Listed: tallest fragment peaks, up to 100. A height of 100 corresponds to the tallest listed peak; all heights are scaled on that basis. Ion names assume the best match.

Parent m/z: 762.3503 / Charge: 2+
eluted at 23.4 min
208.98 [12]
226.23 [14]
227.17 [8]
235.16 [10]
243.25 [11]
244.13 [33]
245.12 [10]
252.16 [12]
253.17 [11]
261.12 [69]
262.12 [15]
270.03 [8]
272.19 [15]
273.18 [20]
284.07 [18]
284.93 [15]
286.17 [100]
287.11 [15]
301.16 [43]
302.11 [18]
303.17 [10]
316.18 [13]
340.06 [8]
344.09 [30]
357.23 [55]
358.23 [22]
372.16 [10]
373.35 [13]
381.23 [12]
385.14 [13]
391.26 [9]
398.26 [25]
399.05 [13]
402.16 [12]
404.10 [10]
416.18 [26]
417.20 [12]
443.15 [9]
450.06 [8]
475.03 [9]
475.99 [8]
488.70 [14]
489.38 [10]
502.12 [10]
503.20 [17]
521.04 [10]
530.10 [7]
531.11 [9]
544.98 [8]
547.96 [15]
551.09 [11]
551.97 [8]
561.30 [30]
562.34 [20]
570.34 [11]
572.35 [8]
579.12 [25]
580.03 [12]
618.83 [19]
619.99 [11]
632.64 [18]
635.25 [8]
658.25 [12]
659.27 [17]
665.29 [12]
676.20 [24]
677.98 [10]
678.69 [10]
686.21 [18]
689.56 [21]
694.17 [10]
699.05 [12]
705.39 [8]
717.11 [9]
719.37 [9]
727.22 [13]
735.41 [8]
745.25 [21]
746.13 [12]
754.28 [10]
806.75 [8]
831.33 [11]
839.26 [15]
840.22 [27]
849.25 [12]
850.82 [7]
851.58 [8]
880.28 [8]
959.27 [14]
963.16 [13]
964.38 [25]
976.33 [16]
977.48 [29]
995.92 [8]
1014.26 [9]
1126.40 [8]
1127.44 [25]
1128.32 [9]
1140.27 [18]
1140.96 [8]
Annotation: 261.12 (y(2)); 398.26 (y(3)); 561.30 (y(4)); 676.20 (y(5)); 286.17 (b(3)); 385.14 (b(4)); 244.13 (y(2)-NH3); 381.23 (y(3)-NH3); 659.27 (y(5)-NH3); 357.23 (a(4))
Rank 1: LGDVYHYDYHNK (0.99)
Mods: none
Molecular formula: C70H94N18O21
Matched intensity: 24%
Cleavages seen: 6 of 11

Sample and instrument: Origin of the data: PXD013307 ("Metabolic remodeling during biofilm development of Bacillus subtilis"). The sample analysed here came from Bacillus subtilis subsp. subtilis NCIB 3610 = ATCC 6051 = DSM 10. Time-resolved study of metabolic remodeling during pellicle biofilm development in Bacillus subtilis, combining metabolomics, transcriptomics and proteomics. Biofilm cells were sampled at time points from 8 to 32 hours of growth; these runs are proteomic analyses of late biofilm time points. Recorded for this sample: strain: NCIB 3610; material: pellicle biofilm cells; time: 32 h. Digestion: trypsin. Ions fragmented via HCD. Fragment tolerance: 0.5 m/z.